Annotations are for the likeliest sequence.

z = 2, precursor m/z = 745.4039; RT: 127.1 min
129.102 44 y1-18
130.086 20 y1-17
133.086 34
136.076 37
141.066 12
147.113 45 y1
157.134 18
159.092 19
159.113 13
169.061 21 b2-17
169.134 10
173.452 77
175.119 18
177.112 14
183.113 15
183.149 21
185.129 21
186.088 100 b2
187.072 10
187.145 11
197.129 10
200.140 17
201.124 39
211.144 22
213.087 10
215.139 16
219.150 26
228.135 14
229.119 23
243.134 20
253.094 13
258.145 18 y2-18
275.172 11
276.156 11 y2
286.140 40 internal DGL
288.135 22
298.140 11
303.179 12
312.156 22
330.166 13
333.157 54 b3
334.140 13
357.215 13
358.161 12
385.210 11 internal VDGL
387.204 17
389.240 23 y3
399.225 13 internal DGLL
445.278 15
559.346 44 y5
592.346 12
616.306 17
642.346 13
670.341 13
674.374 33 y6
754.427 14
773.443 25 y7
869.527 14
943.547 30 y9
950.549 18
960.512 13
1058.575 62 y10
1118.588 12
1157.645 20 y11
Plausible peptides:
#1 ANFVDGLVDGLLEK: fairly confident
Modifications: none
Theoretical neutral mass: 1488.7824 Da
Explained intensity: 42%
Bond coverage: 10 of 13
Protein: MORN repeat protein (HMPREF0397_0397, D5RB12)
Protein's organism: Fusobacterium nucleatum
Neutral mass: 1488.793 Da
Residues whose order the peaks leave open: A1-N2, G6-L7, G10-L11

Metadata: The analysed material came from Fusobacterium nucleatum subsp. nucleatum ATCC 23726. Gel band excision with in-gel trypsin digestion, or reduction/alkylation, acetone precipitation, Lys-C/trypsin digestion of total protein; nanoLC-MS/MS on Orbitrap Fusion ETD with EASY-nLC 1000; MaxQuant label-free quantification. Sample details: strain: ATCC 23726; material: cells; genome: NZ_CP028109.1. Protein cleavage by trypsin. Spectra were recorded on Orbitrap Fusion using HCD fragmentation.